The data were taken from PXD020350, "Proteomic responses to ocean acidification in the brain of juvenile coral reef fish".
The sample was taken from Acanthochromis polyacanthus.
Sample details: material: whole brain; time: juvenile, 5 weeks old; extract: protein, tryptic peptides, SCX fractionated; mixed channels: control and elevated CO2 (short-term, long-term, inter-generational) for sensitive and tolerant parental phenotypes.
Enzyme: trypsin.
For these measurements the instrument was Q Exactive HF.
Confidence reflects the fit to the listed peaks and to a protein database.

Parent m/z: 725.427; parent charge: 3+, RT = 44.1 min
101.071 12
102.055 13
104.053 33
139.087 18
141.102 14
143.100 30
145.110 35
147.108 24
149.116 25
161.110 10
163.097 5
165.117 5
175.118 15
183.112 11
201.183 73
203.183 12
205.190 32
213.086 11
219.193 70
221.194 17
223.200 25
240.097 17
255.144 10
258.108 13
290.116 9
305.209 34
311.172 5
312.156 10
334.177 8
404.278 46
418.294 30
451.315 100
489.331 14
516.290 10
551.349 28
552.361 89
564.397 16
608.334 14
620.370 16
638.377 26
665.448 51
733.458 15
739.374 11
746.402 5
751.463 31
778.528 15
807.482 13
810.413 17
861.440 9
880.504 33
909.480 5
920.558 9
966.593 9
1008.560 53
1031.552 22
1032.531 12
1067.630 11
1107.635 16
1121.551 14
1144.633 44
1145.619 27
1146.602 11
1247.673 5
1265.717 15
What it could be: {"(itraq8)-VFSIEQVTGMLLTK(itraq8)": "99%"}
Mods: an iTRAQ 8-plex tag on the N-terminus and an iTRAQ 8-plex tag on K14
Molecular formula: C85[13C]14H168N22[15N]2O27S
Monoisotopic mass: 2173.2642 Da
Matched intensity: 48%
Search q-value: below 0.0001
Order taken from the database: none
Ions assigned: 101.071 [imm Q], 102.055 [imm E], 104.053 [imm M], 240.097 [int EQ-H2O], 258.108 [int EQ], 290.116 [int TGM], 305.209 [cleaved tag], 404.278 [b1], 451.315 [y1], 551.349 [b2], 552.361 [y2], 620.370 [b3-H2O], 638.377 [b3], 665.448 [y3], 733.458 [b4-H2O], 751.463 [b4], 778.528 [y4], 880.504 [b5], 966.593 [y6], 1008.560 [b6], 1067.630 [y7], 1107.635 [b7], 1247.673 [b9-H2O], 1265.717 [b9]